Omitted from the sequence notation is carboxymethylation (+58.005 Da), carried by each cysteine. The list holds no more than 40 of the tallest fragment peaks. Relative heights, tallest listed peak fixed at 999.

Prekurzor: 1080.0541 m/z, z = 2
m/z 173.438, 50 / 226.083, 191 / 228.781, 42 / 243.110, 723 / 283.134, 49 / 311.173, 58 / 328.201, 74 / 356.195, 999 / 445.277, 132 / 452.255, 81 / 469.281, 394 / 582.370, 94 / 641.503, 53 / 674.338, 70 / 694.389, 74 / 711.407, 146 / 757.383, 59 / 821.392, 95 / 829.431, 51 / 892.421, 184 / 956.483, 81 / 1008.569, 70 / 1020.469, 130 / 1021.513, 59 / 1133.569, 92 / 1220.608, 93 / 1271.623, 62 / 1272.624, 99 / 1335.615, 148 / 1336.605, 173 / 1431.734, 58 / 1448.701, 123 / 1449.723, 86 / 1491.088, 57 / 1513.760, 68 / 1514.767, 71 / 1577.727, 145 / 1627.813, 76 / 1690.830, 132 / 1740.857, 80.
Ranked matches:
- NQLIIEIDSLQAM(+15.99)NDGLQK	very high
Formula: C91H155N25O33S | Cleavages seen: 13 of 18 | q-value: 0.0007 | From protein: Paramyosin (MEDL_24660, A0A8S3RM96) | Protein positions: 148-166 | Organism: Mytilus edulis | Order taken from the database: N1-Q2, N14-D15, G16-K19
Peak identities: 226.083 [b2-NH3], 243.110 [b2], 328.201 [a3], 356.195 [b3], 445.277 [y4], 452.255 [b4-NH3], 469.281 [b4], 582.370 [b5], 674.338 [y6], 694.389 [b6-NH3], 711.407 [b6], 757.383 [y7-CH4SO], 821.392 [y7], 892.421 [y8], 956.483 [y9-CH4SO], 1020.469 [y9], 1133.569 [y10], 1220.608 [y11], 1271.623 [y12-CH4SO], 1335.615 [y12], 1448.701 [y13], 1513.760 [y14-CH4SO], 1514.767 [y14-CH4SO 13C], 1577.727 [y14], 1690.830 [y15]

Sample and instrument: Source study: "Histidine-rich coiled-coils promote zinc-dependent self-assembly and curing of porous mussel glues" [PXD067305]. The sample was obtained from Mytilus edulis. The digesting enzyme was trypsin. MS used: Orbitrap Fusion.